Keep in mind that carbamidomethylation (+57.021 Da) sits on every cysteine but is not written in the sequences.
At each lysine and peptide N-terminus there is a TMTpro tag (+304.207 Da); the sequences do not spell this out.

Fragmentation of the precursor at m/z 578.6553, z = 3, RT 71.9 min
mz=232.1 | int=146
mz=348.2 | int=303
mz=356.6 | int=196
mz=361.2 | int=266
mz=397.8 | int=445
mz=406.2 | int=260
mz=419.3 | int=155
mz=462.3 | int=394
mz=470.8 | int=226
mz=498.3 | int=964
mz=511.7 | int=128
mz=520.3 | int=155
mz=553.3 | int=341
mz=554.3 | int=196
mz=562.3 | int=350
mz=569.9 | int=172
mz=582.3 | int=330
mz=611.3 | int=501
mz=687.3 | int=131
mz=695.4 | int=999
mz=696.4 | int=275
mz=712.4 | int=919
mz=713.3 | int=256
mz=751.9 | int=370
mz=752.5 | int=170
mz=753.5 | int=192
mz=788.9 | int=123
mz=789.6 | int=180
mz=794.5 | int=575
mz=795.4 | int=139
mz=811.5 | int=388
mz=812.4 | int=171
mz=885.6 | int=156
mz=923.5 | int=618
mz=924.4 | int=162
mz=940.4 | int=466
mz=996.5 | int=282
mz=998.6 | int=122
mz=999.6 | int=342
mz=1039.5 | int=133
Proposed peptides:
#1 NYLVEVTLHEGR: firm
PTMs: only the fixed ones
Molecular formula: C71[13C]7H125N19[15N]2O23
Theoretical neutral mass: 1732.9433 Da
Mass error: +0.5 ppm
Bonds covered: 10 of 11
Source protein: Pseudouridine synthase (KY5_1668c, A0A291Q5A6)
Protein's organism: Streptomyces formicae
Neutral mass: 1732.944 Da
Order not shown by the fragments: G11-R12
Annotation: y2 (232.1), y6++ (356.6), y3 (361.2), y7++ (406.2), b1 (419.3), y8++ (470.8), y4 (498.3), y9++ (520.3), b7-H2O++ (553.3), b7++ (562.3), b2 (582.3), y5 (611.3), b9++ (687.3), b3 (695.4), b3 13C (696.4), y6 (712.4), y6 13C (713.3), b10++ (751.9), b4 (794.5), b4 13C (795.4), y7 (811.5), y7 13C (812.4), b5 (923.5), b5 13C (924.4), y8 (940.4), y9 (1039.5)

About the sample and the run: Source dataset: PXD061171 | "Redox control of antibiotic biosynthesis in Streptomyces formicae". Organism(s): Streptomyces formicae. Recorded for this sample: material: whole-cell biomass; medium: SFM agar; time: 5 days growth. Proteins were digested with trypsin. Fragmentation: CID; instrument: Orbitrap Eclipse. Fragments were measured at unit resolution, so match them within 0.5 m/z.